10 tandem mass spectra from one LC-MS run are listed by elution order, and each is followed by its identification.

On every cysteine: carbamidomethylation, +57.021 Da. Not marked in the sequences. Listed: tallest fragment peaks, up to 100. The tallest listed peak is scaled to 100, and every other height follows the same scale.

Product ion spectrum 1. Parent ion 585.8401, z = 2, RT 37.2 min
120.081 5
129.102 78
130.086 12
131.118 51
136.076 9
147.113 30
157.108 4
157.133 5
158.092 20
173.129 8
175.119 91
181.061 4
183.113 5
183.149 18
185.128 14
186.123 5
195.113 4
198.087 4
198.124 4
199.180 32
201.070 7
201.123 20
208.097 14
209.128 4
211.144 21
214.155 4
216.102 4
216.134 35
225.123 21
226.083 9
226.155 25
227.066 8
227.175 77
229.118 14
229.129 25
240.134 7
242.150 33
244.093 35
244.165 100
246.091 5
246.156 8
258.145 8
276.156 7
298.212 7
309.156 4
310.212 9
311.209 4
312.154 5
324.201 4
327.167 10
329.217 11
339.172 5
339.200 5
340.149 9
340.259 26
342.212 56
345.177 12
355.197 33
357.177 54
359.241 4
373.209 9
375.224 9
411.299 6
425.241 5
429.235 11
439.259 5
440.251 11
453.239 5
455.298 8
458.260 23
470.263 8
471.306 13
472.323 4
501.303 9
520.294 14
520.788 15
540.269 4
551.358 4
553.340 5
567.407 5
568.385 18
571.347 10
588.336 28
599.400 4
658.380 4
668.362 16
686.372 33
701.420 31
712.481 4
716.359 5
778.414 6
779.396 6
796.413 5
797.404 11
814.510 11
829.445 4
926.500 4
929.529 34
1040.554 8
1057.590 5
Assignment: IQDILSKEPK (confident, 99%)
Mods: none | Formula: C52H91N13O17 | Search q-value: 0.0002
Peak identities:
244.165 → y2
129.102 → y1-H2O
342.212 → y6-H2O++
357.177 → b3
929.529 → y8
355.197 → y3-H2O
242.150 → b2
701.420 → y6
147.113 → y1
588.336 → y5
226.155 → y2-H2O
458.260 → int. LSKE
225.123 → b2-NH3
520.788 → y9-NH3++
520.294 → y9-H2O++
130.086 → y1-NH3
345.177 → int. SKE
329.217 → int. LSK
429.235 → int. DILS
814.510 → y7
327.167 → int. SKE-H2O
501.303 → y4
373.209 → y3
340.149 → b3-NH3
470.263 → b4
1040.554 → y9-NH3
1057.590 → y9
453.239 → b4-NH3
214.155 → a2
311.209 → int. LSK-H2O

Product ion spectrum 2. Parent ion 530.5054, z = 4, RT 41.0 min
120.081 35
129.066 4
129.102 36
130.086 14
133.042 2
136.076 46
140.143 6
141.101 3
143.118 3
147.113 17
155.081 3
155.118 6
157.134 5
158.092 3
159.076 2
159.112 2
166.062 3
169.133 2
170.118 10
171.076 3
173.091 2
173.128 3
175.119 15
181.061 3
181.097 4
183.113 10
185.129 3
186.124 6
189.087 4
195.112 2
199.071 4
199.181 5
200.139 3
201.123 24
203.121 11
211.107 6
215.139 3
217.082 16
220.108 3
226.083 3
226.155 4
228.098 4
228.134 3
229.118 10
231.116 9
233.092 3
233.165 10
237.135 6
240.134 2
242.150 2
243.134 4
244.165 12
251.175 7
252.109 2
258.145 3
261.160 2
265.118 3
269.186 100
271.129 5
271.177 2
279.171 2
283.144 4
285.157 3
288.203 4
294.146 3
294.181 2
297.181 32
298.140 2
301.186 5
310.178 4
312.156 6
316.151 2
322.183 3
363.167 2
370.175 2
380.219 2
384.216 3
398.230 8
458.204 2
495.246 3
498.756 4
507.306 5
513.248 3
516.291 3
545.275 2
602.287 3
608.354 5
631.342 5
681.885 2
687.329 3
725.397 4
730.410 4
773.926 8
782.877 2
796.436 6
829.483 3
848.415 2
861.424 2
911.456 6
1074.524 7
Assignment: IFYNQQNHYDSTTGKFR (confident, 99%)
Mods: none | Formula: C95H135N27O29 | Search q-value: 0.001
Peak identities:
136.076 → immonium Y
120.081 → immonium F
175.119 → y1
233.165 → a2
1074.524 → y9
796.436 → y7
237.135 → y6+++
911.456 → y8
608.354 → y5
507.306 → y4
158.092 → y1-NH3
322.183 → y2
261.160 → b2

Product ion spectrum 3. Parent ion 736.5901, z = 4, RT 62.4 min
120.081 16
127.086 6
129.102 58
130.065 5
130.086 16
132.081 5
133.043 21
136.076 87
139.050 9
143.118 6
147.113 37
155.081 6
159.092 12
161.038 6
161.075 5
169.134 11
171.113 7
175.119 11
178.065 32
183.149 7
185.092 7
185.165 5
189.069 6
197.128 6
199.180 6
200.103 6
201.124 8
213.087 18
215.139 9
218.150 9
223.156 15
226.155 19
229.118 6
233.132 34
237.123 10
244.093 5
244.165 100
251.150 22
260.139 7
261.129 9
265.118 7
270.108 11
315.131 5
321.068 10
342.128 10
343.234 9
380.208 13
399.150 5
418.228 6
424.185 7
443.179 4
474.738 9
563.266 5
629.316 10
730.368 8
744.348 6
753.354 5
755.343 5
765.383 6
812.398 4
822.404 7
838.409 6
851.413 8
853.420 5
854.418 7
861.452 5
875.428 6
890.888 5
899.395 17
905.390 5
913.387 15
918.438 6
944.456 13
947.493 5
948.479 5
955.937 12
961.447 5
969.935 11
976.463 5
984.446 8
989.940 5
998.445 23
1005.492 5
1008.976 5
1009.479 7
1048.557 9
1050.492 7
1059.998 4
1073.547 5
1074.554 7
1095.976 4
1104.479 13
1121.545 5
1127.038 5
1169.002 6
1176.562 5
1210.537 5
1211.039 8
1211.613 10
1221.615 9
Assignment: CCSESLVDRRPCFSALGPDETYVPK (probable, 90%)
Mods: only the fixed ones | Formula: C124H195N35O42S3 | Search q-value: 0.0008
Peak identities:
244.165 → y2
136.076 → immonium Y
129.102 → y1-H2O
147.113 → y1
998.445 → b17++
133.043 → a1
226.155 → y2-H2O
130.086 → y1-NH3
120.081 → immonium F
913.387 → b15++
1104.479 → b19++
270.108 → int. GPD
969.935 → b16++
342.128 → int. PDE
321.068 → b2
474.738 → y8++
343.234 → y3
1211.039 → b21-H2O++ M+1
851.413 → y7
1169.002 → b20++
1210.537 → b21-H2O++
1005.492 → y9
989.940 → b17-NH3++
399.150 → int. GPDE
443.179 → int. PDET
1095.976 → b19-NH3++

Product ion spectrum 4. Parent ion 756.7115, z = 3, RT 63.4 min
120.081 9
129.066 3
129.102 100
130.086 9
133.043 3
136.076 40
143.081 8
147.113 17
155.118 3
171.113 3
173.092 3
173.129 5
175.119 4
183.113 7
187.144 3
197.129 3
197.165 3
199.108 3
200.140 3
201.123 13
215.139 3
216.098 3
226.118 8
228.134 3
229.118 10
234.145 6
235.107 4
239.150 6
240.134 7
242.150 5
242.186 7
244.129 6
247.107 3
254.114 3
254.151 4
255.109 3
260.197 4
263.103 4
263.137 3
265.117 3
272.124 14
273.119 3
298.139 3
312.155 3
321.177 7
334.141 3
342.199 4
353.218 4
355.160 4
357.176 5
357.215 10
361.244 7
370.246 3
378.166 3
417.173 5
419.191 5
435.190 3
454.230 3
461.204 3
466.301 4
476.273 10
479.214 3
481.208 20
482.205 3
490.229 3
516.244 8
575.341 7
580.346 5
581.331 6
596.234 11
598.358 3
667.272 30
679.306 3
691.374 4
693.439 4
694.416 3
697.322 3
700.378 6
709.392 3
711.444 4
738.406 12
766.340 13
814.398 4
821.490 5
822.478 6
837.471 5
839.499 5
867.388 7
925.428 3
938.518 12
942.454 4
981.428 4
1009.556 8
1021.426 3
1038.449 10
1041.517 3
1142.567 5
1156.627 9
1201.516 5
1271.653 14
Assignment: QKLLDLQVEYGNTVADCSSK (confident, 99%)
Mods: only the fixed ones | Formula: C96H158N26O35S | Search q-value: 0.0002
Peak identities:
129.102 → y1-H2O
136.076 → immonium Y
667.272 → y6
481.208 → y4
147.113 → y1
766.340 → y7
596.234 → y5
1038.449 → y10
130.086 → y1-NH3
120.081 → b2-H2O++
867.388 → y8
240.134 → b2-NH3
321.177 → y3
581.331 → b5-NH3
234.145 → y2
822.478 → b7-NH3
239.150 → b2-H2O
821.490 → b7-H2O
357.176 → int. DLQ
1201.516 → y11
839.499 → b7
580.346 → b5-H2O
711.444 → b6
981.428 → y9
466.301 → b4-NH3
353.218 → b3-NH3
273.119 → int. GNT
1021.426 → y10-NH3
694.416 → b6-NH3
370.246 → b3
255.109 → int. GNT-H2O
133.043 → immonium C(cam)
598.358 → b5
334.141 → y6++

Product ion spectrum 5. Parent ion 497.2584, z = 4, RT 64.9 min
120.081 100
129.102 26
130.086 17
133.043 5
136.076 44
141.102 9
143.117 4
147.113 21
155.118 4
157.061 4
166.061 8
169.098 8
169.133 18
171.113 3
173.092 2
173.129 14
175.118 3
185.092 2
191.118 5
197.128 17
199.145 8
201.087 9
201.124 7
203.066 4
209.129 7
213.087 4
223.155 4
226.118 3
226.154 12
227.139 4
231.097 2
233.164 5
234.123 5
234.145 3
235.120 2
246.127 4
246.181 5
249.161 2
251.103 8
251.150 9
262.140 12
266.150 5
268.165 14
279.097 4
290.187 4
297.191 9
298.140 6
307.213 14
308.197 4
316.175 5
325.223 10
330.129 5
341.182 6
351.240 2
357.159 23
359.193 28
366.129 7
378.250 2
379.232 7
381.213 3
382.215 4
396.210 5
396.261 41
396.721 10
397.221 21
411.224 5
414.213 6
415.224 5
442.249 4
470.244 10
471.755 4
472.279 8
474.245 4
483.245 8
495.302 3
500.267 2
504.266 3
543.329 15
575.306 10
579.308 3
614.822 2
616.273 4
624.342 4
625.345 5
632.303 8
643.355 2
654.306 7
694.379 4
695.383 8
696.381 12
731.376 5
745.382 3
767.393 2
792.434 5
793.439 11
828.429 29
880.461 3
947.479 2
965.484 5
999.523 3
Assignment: KPVAFSDYIHPVCLPDK (confident, 99%)
Mods: only the fixed ones | Formula: C92H140N22O25S | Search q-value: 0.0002
Peak identities:
120.081 → immonium F
136.076 → immonium Y
396.261 → b4
828.429 → y7
359.193 → y3
129.102 → y1-H2O
357.159 → int. PVC
147.113 → y1
169.133 → int. PV-CO
130.086 → y1-NH3
197.128 → int. PV
543.329 → b5
307.213 → b3-H2O
268.165 → int. PVA
262.140 → y2
226.154 → b2
325.223 → b3
470.244 → int. PVCL
251.150 → int. IH
251.103 → int. DY-CO
632.303 → y5
483.245 → y8++
472.279 → y4
209.129 → b2-NH3
379.232 → b4-NH3
366.129 → int. SDY
341.182 → y3-H2O
414.213 → int. YIH
731.376 → y6
133.043 → immonium C(cam)
965.484 → y8
143.117 → int. VA-CO
203.066 → int. SD
474.245 → y8-H2O++
213.087 → int. PD
279.097 → int. DY
308.197 → b3-NH3
223.155 → int. IH-CO
171.113 → int. VA
745.382 → b7
185.092 → int. PD-CO
378.250 → b4-H2O
947.479 → y8-H2O
235.120 → int. HP

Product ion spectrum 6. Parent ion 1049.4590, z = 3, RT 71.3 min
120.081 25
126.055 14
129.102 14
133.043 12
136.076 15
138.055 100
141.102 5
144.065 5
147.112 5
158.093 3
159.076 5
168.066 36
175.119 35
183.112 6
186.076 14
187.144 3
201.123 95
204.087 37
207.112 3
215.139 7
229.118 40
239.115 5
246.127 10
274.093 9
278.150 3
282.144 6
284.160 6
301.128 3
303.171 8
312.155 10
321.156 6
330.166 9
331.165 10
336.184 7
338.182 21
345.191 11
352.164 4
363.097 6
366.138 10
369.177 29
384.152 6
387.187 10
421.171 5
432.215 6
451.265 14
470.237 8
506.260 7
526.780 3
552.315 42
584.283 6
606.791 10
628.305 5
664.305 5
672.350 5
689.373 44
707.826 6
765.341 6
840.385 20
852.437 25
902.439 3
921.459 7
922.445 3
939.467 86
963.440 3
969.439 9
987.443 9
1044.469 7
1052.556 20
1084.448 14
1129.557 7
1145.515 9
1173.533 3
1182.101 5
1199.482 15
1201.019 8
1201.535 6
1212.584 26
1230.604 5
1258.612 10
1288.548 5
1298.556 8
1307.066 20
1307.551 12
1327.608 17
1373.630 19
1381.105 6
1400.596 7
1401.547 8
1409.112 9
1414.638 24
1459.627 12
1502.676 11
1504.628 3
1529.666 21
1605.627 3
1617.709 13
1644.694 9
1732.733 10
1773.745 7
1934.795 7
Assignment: DLTGFPDRLNEDEDDSDCISYHTIYR (confident, 99%)
Mods: only the fixed ones | Formula: C133H196N36O51S | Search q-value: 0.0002
Peak identities:
201.123 → a2
939.467 → y7
689.373 → y5
552.315 → y4
229.118 → b2
175.119 → y1
369.177 → b4-H2O
1212.584 → y9
120.081 → immonium F
852.437 → y6
1414.638 → y11
1529.666 → y12
338.182 → y2
1307.066 → y21++
1052.556 → y8
1373.630 → b12
1327.608 → y10
136.076 → immonium Y
451.265 → y3
1617.709 → b14
1459.627 → y24++
133.043 → immonium C(cam)
1502.676 → b13
345.191 → y5++
1258.612 → b11
387.187 → b4
606.791 → y9++
1732.733 → b15
312.155 → b3-H2O
1644.694 → y13
1409.112 → y23++
330.166 → b3
1298.556 → y21-NH3++
470.237 → y7++
1201.019 → y19++
1934.795 → b17
1129.557 → b10
215.139 → int. LT
1400.596 → y23-NH3++
921.459 → y7-H2O
1773.745 → y14
336.184 → y5-H2O++
765.341 → y12++
363.097 → int. SDC
321.156 → y2-NH3
707.826 → y11++
239.115 → int. HT
159.076 → int. TG
1230.604 → a11
672.350 → y5-NH3
664.305 → y10++
526.780 → y8++
301.128 → int. YH
922.445 → y7-NH3
158.093 → y1-NH3
187.144 → int. LT-CO
902.439 → b8

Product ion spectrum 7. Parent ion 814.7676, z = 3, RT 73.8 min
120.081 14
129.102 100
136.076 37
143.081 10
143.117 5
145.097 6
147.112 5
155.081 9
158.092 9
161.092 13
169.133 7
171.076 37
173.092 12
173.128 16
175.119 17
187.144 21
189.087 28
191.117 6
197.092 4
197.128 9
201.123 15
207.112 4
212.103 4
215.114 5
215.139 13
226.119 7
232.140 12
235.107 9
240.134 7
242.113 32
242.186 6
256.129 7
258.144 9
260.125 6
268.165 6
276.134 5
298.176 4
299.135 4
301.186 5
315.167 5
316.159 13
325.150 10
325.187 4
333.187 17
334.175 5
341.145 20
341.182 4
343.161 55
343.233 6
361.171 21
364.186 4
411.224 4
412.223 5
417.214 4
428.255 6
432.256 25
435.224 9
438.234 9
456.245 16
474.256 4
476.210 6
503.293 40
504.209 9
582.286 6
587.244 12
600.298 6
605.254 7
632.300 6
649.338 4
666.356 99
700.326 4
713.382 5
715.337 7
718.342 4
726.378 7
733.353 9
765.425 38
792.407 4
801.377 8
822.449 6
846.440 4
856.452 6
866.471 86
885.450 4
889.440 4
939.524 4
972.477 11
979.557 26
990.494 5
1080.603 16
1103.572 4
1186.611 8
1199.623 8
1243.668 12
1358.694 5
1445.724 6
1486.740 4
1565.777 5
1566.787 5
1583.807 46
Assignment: STATISGLKPGADYTITVYAVTGR (confident, 99%)
Mods: none | Formula: C108H176N28O36 | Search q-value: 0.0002
Peak identities:
666.356 → y6
866.471 → y8
343.161 → b4-H2O
1583.807 → y15
503.293 → y5
765.425 → y7
171.076 → b2-H2O
136.076 → immonium Y
242.113 → b3-H2O
189.087 → b2
979.557 → y9
432.256 → y4
361.171 → b4
187.144 → int. TI-CO
341.145 → int. PGAD
175.119 → y1
333.187 → y3
173.128 → int. IS-CO
1080.603 → y10
456.245 → b5-H2O
201.123 → int. IS
215.139 → int. TI
316.159 → y3-NH3
161.092 → a2
1243.668 → y11
232.140 → y2
173.092 → int. TA
197.128 → int. TI-H2O
155.081 → int. PG
504.209 → int. PGADY
158.092 → y1-NH3
435.224 → int. TVYA
235.107 → int. YA
258.144 → int. ISG
1199.623 → b13
605.254 → int. PGADYT
226.119 → int. PGA
240.134 → int. ISG-H2O
856.452 → y16++
242.186 → int. LK
260.125 → b3
1445.724 → b15-H2O
600.298 → b7-H2O
145.097 → int. TA-CO
1358.694 → y12
334.175 → int. VYA
1566.787 → y15-NH3
215.114 → y2-NH3
713.382 → b8-H2O
474.256 → b5
792.407 → y15++
364.186 → int. TVY
1486.740 → y14
207.112 → int. YA-CO

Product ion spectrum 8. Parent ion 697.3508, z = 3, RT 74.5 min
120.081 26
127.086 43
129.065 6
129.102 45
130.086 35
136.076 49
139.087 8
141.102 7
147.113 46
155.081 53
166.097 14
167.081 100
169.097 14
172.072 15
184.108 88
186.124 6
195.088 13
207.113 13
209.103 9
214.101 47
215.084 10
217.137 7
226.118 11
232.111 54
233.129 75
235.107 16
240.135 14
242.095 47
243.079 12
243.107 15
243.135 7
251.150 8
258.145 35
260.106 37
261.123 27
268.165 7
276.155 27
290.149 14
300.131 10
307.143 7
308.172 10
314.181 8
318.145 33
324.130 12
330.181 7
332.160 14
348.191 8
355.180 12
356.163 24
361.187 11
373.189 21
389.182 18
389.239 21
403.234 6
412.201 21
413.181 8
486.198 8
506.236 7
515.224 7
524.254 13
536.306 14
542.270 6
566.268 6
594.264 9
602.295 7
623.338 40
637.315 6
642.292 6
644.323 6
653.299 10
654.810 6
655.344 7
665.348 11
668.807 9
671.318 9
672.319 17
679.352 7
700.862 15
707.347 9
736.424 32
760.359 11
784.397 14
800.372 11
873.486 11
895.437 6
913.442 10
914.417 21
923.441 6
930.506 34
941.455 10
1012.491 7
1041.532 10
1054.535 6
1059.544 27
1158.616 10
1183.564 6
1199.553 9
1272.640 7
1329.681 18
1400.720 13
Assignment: QMLGPYAGNVEGHLSFLEK (confident, 99%)
Mods: none | Formula: C94H144N24O28S | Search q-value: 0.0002
Peak identities:
233.129 → int. PY-CO
232.111 → a2
155.081 → int. GP
136.076 → immonium Y
242.095 → b2-H2O
147.113 → y1
129.102 → y1-H2O
127.086 → int. GP-CO
623.338 → y5
260.106 → b2
258.145 → y2-H2O
130.086 → y1-NH3
930.506 → y8
318.145 → int. GPY
736.424 → y6
261.123 → int. PY
276.155 → y2
1059.544 → y9
120.081 → immonium F
356.163 → b3-NH3
389.239 → y3
412.201 → b4-H2O
373.189 → b3
914.417 → b9-H2O
1329.681 → y12
389.182 → int. GPYA
672.319 → b6-H2O
235.107 → int. YA
172.072 → int. GN
243.107 → int. AGN
700.862 → y13++
536.306 → y4
332.160 → int. PYA
207.113 → int. YA-CO
195.088 → int. GH
1400.720 → y13
355.180 → b3-H2O
324.130 → int. EGH
243.079 → b2-NH3
873.486 → y7
665.348 → y12++
800.372 → b8-H2O
308.172 → int. GHL
1041.532 → y9-H2O
1158.616 → y10
668.807 → b13-H2O++
1199.553 → b12-H2O
413.181 → b4-NH3
251.150 → int. HL
348.191 → int. LSF
268.165 → int. LGP
243.135 → int. LE
602.295 → int. PYAGNV
330.181 → int. LSF-H2O
129.065 → int. AG

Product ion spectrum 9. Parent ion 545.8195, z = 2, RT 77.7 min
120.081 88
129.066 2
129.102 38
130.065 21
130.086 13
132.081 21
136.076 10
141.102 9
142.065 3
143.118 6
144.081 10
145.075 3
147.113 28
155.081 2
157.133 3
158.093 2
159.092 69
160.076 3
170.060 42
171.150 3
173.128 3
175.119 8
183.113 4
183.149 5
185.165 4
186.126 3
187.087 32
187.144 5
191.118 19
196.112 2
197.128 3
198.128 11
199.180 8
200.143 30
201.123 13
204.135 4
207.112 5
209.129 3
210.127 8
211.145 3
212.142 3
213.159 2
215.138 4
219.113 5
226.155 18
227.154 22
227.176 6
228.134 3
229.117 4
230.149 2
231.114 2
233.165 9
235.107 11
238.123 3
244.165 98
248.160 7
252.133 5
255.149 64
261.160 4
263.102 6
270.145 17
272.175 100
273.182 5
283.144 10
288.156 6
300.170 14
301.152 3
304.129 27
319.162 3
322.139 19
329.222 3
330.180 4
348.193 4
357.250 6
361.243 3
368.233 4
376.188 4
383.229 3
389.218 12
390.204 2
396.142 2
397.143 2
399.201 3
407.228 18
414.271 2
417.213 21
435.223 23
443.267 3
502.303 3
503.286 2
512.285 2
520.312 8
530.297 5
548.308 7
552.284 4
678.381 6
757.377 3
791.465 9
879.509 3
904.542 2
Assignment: WIISSFIPK (confident, 99%)
Mods: none | Formula: C55H83N11O12 | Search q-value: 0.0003
Peak identities:
272.175 → a2
244.165 → y2
120.081 → immonium F
159.092 → immonium W
129.102 → y1-H2O
147.113 → y1
304.129 → int. SSF-H2O
435.223 → int. ISSF
322.139 → int. SSF
226.155 → y2-H2O
270.145 → int. ISS-H2O
300.170 → b2
130.086 → y1-NH3
791.465 → y7
678.381 → y6
288.156 → int. ISS
357.250 → y3
330.180 → int. SFI-H2O
348.193 → int. SFI
904.542 → y8

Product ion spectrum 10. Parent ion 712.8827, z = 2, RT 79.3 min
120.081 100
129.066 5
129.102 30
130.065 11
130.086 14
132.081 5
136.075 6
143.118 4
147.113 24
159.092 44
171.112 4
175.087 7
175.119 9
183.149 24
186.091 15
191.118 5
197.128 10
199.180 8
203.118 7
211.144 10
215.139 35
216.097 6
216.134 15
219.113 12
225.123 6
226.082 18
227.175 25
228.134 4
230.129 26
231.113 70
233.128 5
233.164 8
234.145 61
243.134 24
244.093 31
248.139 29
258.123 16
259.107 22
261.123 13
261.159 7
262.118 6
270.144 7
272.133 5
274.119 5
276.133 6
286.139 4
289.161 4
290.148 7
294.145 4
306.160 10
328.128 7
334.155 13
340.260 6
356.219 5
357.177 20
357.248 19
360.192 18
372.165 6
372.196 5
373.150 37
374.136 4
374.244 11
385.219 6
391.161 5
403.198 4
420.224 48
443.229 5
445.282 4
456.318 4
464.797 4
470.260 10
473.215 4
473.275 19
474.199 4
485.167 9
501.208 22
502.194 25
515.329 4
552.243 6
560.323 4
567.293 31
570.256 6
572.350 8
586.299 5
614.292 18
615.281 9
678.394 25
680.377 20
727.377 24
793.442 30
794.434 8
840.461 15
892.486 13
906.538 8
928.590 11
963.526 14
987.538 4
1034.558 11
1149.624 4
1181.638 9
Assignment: QFNEILLFWSK (confident, 99%)
Mods: none | Formula: C70H101N15O17 | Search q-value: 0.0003
Peak identities:
120.081 → immonium F
234.145 → y2
420.224 → y3
159.092 → immonium W
373.150 → b3-NH3
215.139 → int. EI-CO
244.093 → int. NE
567.293 → y4
129.102 → y1-H2O
248.139 → a2
227.175 → int. IL
502.194 → b4-NH3
727.377 → b6-H2O
147.113 → y1
243.134 → int. EI
259.107 → b2-NH3
501.208 → b4-H2O
680.377 → y5
357.177 → int. NEI
614.292 → b5-H2O
226.082 → int. NE-H2O
258.123 → b2-H2O
840.461 → b7-H2O
216.134 → y2-H2O
130.086 → y1-NH3
334.155 → int. FW
374.244 → int. LLF
306.160 → int. FW-CO
470.260 → int. NEIL
615.281 → b5-NH3
906.538 → y7
199.180 → int. IL-CO
233.164 → int. LF-CO
261.159 → int. LF
276.133 → b2
372.165 → b3-H2O
340.260 → int. ILL
216.097 → int. NE-CO
262.118 → int. FN
225.123 → int. EI-H2O
274.119 → int. WS
356.219 → int. EIL
391.161 → int. FNE
403.198 → y3-NH3
1149.624 → y9
560.323 → int. LLFW

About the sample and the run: Digestion of the proteins employed trypsin. The instrument was Q Exactive.